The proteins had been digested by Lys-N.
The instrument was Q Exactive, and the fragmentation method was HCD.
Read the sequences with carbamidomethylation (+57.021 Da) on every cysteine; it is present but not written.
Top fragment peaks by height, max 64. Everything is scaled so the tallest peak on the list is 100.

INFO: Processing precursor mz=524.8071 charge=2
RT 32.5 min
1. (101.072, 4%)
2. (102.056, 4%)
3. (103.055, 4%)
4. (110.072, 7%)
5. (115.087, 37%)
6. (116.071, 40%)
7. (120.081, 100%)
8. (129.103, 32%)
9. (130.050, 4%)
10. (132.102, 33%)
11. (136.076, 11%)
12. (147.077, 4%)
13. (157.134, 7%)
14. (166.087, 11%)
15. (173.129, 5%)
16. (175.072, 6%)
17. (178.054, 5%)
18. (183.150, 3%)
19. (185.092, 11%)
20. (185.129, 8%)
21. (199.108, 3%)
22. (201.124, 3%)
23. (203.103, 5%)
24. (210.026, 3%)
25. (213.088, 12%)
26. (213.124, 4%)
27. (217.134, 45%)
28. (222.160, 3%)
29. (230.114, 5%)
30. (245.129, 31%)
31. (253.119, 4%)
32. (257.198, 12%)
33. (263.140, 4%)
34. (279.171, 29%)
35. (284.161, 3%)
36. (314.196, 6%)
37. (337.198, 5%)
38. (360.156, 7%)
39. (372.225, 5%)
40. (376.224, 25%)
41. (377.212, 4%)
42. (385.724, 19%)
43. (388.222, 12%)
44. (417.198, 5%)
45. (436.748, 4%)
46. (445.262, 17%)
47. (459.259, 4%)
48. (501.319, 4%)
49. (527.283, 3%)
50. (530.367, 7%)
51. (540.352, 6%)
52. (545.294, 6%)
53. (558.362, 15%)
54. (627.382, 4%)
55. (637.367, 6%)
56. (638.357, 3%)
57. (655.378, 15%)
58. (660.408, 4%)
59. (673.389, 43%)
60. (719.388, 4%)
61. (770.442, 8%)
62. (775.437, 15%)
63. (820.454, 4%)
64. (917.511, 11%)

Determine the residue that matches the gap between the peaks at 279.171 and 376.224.
The difference is 97.053, which corresponds to proline (P), residue mass 97.053.

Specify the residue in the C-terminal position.
L/I (leucine or isoleucine).

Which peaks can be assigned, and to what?
120.08 is immonium F, 132.10 is y1, 173.13 is internal TV-CO, 185.09 is internal DP-CO, 201.12 is internal TV, 203.10 is internal TT, 213.09 is internal DP, 217.13 is internal PF-CO, 245.13 is internal PF, 257.20 is b2, 279.17 is y2, 337.20 is b6²⁺, 360.16 is internal DPF, 376.22 is y3, 377.21 is b7-NH3²⁺, 385.72 is b7²⁺, 417.20 is internal TTVD, 459.26 is b8²⁺, 530.37 is a5, 540.35 is b5-H2O, 558.36 is b5, 655.38 is b6-H2O, 673.39 is b6, 770.44 is b7, 917.51 is b8

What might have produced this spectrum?
KKTTVDPFL
Certainty: 99%

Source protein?
40S ribosomal protein S3a (BOX15_Mlig032962g1, A0A267GAM0), residues 17 to 25; number of other genes with the same peptide: 1.

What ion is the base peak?
Assignment for m/z 120.081: immonium F, i.e. the immonium ion of phenylalanine.

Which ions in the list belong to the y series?
y1, y2 and y3.